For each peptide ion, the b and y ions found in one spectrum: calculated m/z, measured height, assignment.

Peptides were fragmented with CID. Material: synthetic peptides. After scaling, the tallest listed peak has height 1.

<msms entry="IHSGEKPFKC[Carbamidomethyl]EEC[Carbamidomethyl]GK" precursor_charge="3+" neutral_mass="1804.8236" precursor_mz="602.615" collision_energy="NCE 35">
<mz>182.586 198.106 204.134 247.107 251.150 338.182 364.165 375.201 391.644 395.204 455.691 493.208 512.782 524.246 529.226 577.752 592.798 622.250 641.800 652.341 657.319 706.321 721.840 734.832 749.394 778.348 782.281 801.856 830.366 846.877 896.462 910.376 1024.557 1057.444 1154.497 1184.588 1282.592 1411.634</mz>
<intensity>0.01 0.01 0.01 0.01 0.16 0.02 0.03 0.01 0.01 0.01 0.02 0.02 0.01 0.02 0.01 0.02 0.02 0.01 0.07 0.01 0.01 0.01 0.02 0.16 0.01 1.00 0.04 0.01 0.01 0.02 0.01 0.01 0.01 0.01 0.02 0.01 0.01 0.01</intensity>
<ann>"y3++" "b4++" "y2" "y4++" "b2" "b3" "y3" "b7++" "y6++" "b4" "y7++" "y4" "b9++" "b5" "y8++" "y9++" "b10++" "y5" "y10++" "b6" "b11++" "y11++" "b12++" "y12++" "b7" "y13++" "y6" "b13++" "b14++" "y14++" "b8" "y7" "b9" "y8" "y9" "b10" "y10" "y11"</ann>
</msms>

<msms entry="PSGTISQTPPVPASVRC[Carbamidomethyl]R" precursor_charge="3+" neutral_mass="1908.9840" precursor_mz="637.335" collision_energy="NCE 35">
<mz>185.092 242.114 246.129 295.663 335.150 339.179 343.161 423.224 456.245 472.758 491.251 521.285 543.277 569.811 620.335 671.336 677.351 684.364 727.880 748.388 772.384 784.422 788.428 834.946 845.441 863.457 868.443 869.436 906.973 944.509 966.489 1041.562 1065.557 1138.615 1162.610 1239.663 1320.679</mz>
<intensity>0.01 0.03 0.01 0.01 0.01 0.01 0.06 0.08 0.08 0.01 0.01 0.03 0.03 0.36 0.42 0.03 0.01 0.19 1.00 0.01 0.04 0.28 0.01 0.09 0.02 0.30 0.04 0.01 0.22 0.01 0.01 0.01 0.01 0.01 0.01 0.01 0.01</intensity>
<ann>"b2" "b3" "y3++" "y4++" "y2" "y5++" "b4" "y7++" "b5" "y8++" "y3" "y9++" "b6" "y10++" "y11++" "b7" "y5" "y12++" "y13++" "y6" "b8" "y14++" "b16++" "y15++" "y7" "y16++" "b17++" "b9" "y17++" "y8" "b10" "y9" "b11" "y10" "b12" "y11" "b14"</ann>
</msms>

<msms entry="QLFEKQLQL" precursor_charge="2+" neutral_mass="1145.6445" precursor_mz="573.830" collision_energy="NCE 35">
<mz>242.150 260.160 315.203 323.682 373.245 379.724 387.711 389.218 444.253 453.258 501.303 508.282 518.261 629.398 646.356 758.441 774.414 887.499 905.509 1015.557 1018.593</mz>
<intensity>0.40 0.22 0.01 0.01 0.09 0.02 0.19 0.10 0.18 0.20 0.29 1.00 0.11 0.41 0.08 0.35 0.08 0.29 0.50 0.02 0.01</intensity>
<ann>"b2" "y2" "y5++" "b5++" "y3" "y6++" "b6++" "b3" "b7++" "y7++" "y4" "b8++" "b4" "y5" "b5" "y6" "b6" "b7" "y7" "b8" "y8"</ann>
</msms>

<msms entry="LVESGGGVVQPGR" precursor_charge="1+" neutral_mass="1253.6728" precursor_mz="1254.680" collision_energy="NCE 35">
<mz>429.234 457.252 486.256 543.277 556.320 600.299 655.389 699.367 712.410 769.432 798.436 826.453 913.485 926.494 1023.547 1042.528 1080.568 1141.596</mz>
<intensity>0.01 0.03 0.01 0.01 0.03 0.02 0.02 0.09 0.04 0.05 0.05 0.08 1.00 0.06 0.01 0.05 0.02 0.03</intensity>
<ann>"b4" "y4" "b5" "b6" "y5" "b7" "y6" "b8" "y7" "y8" "b9" "y9" "y10" "b10" "b11" "y11" "b12" "y12"</ann>
</msms>

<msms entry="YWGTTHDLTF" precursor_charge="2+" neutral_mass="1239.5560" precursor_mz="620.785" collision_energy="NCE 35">
<mz>267.134 350.150 367.179 373.666 380.218 407.171 431.180 446.214 487.722 495.245 508.219 538.246 539.254 609.267 632.304 733.352 746.326 834.399 861.353 891.421 974.437 1075.484 1077.500</mz>
<intensity>0.23 0.42 0.01 0.01 0.01 0.03 0.01 0.01 0.04 0.01 0.02 0.45 0.20 0.01 0.03 0.06 0.05 0.05 0.05 1.00 0.49 0.35 0.04</intensity>
<ann>"y2" "b2" "y6++" "b6++" "y3" "b3" "b7++" "y8++" "b8++" "y4" "b4" "b9++" "y9++" "b5" "y5" "y6" "b6" "y7" "b7" "y8" "b8" "b9" "y9"</ann>
</msms>

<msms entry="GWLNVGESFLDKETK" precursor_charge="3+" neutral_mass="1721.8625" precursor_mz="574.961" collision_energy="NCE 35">
<mz>189.105 244.108 248.160 253.153 357.192 367.208 377.203 471.235 484.258 505.298 548.780 570.303 577.290 620.325 626.825 627.325 673.841 683.846 733.409 740.388 756.367 788.886 833.428 843.400 880.477 967.509 990.468 1096.552 1103.552 1153.573 1218.579 1252.642</mz>
<intensity>0.01 0.27 0.02 0.01 0.05 0.01 0.01 0.01 0.02 0.01 0.01 0.01 0.01 0.01 0.04 0.04 0.01 0.59 0.01 1.00 0.01 0.02 0.01 0.01 0.01 0.01 0.01 0.01 0.01 0.01 0.01 0.01</intensity>
<ann>"y3++" "b2" "y2" "y4++" "b3" "y6++" "y3" "b4" "y8++" "y4" "y9++" "b5" "y10++" "y5" "y11++" "b6" "b12++" "y12++" "y6" "y13++" "b7" "b14++" "y14++" "b8" "y7" "y8" "b9" "y9" "b10" "y10" "b11" "y11"</ann>
</msms>

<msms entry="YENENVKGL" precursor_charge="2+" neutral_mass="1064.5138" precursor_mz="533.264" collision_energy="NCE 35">
<mz>189.123 293.113 317.218 387.211 407.156 416.287 439.206 451.733 467.717 536.199 650.242 659.372 749.310 773.415 877.405 902.458 934.427</mz>
<intensity>0.13 0.43 0.37 0.04 0.07 0.10 0.01 0.01 0.19 0.01 0.05 0.13 0.24 1.00 0.12 0.07 0.03</intensity>
<ann>"y2" "b2" "y3" "y7++" "b3" "y4" "b7++" "y8++" "b8++" "b4" "b5" "y6" "b6" "y7" "b7" "y8" "b8"</ann>
</msms>

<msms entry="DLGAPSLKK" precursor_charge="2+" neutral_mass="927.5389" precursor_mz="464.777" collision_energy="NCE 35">
<mz>229.118 238.166 275.208 286.692 322.211 350.721 357.177 388.292 407.263 454.230 475.324 541.262 572.377 643.414 654.346 700.435 782.441 813.519</mz>
<intensity>0.26 0.01 0.02 0.59 0.02 0.01 0.26 0.01 0.01 0.01 0.02 0.01 1.00 0.12 0.03 0.99 0.02 0.01</intensity>
<ann>"b2" "y4++" "y2" "y5++" "y6++" "y7++" "b4" "y3" "y8++" "b5" "y4" "b6" "y5" "y6" "b7" "y7" "b8" "y8"</ann>
</msms>

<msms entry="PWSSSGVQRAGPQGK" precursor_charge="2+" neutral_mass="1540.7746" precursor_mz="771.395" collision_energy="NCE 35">
<mz>284.139 332.193 357.206 371.171 421.236 429.246 458.203 486.267 493.246 499.281 528.765 542.797 545.235 557.275 557.304 586.313 602.257 629.829 669.831 698.342 701.325 713.405 722.868 829.384 841.464 940.532 985.485 997.554 1056.522 1084.586 1113.544 1171.618 1210.596 1258.650 1338.655 1395.676 1444.729</mz>
<intensity>0.32 0.01 0.02 0.15 0.01 0.18 0.04 0.31 0.02 0.03 0.04 0.02 0.04 0.30 0.30 0.19 0.05 0.93 0.26 0.23 0.13 0.50 0.72 0.09 0.51 0.15 0.42 0.59 0.52 0.42 0.49 0.33 0.02 1.00 0.13 0.02 0.05</intensity>
<ann>"b2" "y3" "y7++" "b3" "y8++" "y4" "b4" "y5" "b9++" "y10++" "b10++" "y11++" "b5" "b11++" "y6" "y12++" "b6" "y13++" "b13++" "b14++" "b7" "y7" "y14++" "b8" "y8" "y9" "b9" "y10" "b10" "y11" "b11" "y12" "b12" "y13" "b13" "b14" "y14"</ann>
</msms>

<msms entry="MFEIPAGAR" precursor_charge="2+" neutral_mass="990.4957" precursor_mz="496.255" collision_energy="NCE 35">
<mz>175.119 187.611 236.137 246.156 279.116 292.679 303.178 357.201 374.215 408.159 430.735 471.267 521.243 584.352 618.296 689.333 713.394 746.354 817.391 860.462</mz>
<intensity>0.02 0.01 0.01 0.01 0.25 0.01 0.02 0.01 0.02 0.43 0.05 1.00 0.40 0.21 0.01 0.01 0.64 0.01 0.01 0.09</intensity>
<ann>"y1" "y4++" "y5++" "y2" "b2" "y6++" "y3" "y7++" "y4" "b3" "y8++" "y5" "b4" "y6" "b5" "b6" "y7" "b7" "b8" "y8"</ann>
</msms>